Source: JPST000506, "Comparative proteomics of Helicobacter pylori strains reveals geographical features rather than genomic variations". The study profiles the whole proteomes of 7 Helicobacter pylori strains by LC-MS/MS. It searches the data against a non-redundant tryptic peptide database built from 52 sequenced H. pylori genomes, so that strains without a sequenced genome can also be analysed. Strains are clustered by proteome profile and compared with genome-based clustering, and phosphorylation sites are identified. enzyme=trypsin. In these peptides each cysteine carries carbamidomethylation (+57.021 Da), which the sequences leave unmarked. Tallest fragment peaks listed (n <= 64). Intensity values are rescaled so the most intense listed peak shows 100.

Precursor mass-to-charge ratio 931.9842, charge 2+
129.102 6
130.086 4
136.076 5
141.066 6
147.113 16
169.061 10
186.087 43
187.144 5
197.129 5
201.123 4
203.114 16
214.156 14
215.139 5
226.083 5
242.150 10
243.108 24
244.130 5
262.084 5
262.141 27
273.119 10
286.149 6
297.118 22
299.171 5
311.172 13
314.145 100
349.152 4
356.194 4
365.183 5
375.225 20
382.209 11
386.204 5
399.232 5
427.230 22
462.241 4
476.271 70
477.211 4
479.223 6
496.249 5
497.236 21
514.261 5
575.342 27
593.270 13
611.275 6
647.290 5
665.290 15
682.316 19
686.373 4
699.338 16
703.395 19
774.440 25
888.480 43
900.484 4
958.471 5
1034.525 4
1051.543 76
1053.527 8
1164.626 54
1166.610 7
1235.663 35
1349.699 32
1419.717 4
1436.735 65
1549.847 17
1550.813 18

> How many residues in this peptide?
A total of 17 residues.

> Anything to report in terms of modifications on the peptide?
Negative.

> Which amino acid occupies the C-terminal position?
Lysine, i.e. K.

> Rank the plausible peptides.
* ANQLSNALYNAQVTLDK - 99%

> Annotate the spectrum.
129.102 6 y1-H2O
130.086 4 y1-NH3
136.076 5 imm Y
141.066 6 none
147.113 16 y1
169.061 10 b2-NH3
186.087 43 b2
187.144 5 int. TL-CO
197.129 5 int. TL-H2O
201.123 4 int. LS
203.114 16 none
214.156 14 int. QL-CO
215.139 5 int. TL
226.083 5 none
242.150 10 int. QL
243.108 24 int. NQ
244.130 5 y2-H2O
262.084 5 none
262.141 27 y2
273.119 10 int. SNA
286.149 6 a3
297.118 22 b3-NH3
299.171 5 int. NAL
311.172 13 none
314.145 100 b3
349.152 4 int. YNA
356.194 4 int. NQL
365.183 5 none
375.225 20 y3
382.209 11 none
386.204 5 int. LSNA
399.232 5 a4
427.230 22 b4
462.241 4 int. NALY
476.271 70 y4
477.211 4 int. YNAQ
479.223 6 none
496.249 5 b5-H2O
497.236 21 b5-NH3
514.261 5 b5
575.342 27 y5
593.270 13 none
611.275 6 b6-NH3
647.290 5 none
665.290 15 none
682.316 19 b7-NH3
686.373 4 y6-NH3
699.338 16 b7
703.395 19 y6
774.440 25 y7
888.480 43 y8
900.484 4 none
958.471 5 b9-NH3
1034.525 4 y9-NH3
1051.543 76 y9
1053.527 8 none
1164.626 54 y10
1166.610 7 none
1235.663 35 y11
1349.699 32 y12
1419.717 4 y13-NH3
1436.735 65 y13
1549.847 17 none
1550.813 18 none

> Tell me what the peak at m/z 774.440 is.
mz=774.440; ion=y7; description=the last 7 residues (AQVTLDK), charge 1+